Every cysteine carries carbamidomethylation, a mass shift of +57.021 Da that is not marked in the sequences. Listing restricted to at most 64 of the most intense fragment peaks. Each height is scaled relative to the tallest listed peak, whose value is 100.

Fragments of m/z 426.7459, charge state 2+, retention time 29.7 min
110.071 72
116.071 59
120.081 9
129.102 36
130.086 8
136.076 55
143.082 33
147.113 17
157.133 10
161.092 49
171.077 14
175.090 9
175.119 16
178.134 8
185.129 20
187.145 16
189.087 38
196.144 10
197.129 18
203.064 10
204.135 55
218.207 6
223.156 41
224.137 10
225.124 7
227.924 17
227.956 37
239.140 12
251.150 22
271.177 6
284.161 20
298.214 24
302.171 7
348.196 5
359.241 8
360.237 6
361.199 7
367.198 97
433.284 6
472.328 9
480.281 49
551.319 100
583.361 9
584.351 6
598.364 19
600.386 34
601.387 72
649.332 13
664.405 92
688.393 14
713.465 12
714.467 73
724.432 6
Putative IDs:
  STLALYGK - almost certain, 99%
Modified residues: none | Theoretical neutral mass: 851.4753 Da | Mass error: +2.3 ppm | Matched intensity: 49% | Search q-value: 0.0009 | Protein: Peroxisomal trans-2-enoyl-CoA reductase (Pecr, A0AAX6Q3M7) | Position in protein: 93-100 | Neutral mass: 851.477 Da
Assignments:
y1-H2O 129.102
y1-NH3 130.086
imm. Y 136.076
y1 147.113
internal-LA-CO 157.133
a2 161.092
b2-H2O 171.077
internal-LA 185.129
b2 189.087
y2 204.135
b3-H2O 284.161
internal-LAL 298.214
b3 302.171
y3 367.198
y4 480.281
y5 551.319
y6 664.405

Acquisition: Organisms in this study: Mus musculus and Heterocephalus glaber. Experimental condition: extract: in-gel tryptic digest. Proteins were subjected to digestion with trypsin. Instrument and fragmentation method: Orbitrap Exploris 480, HCD.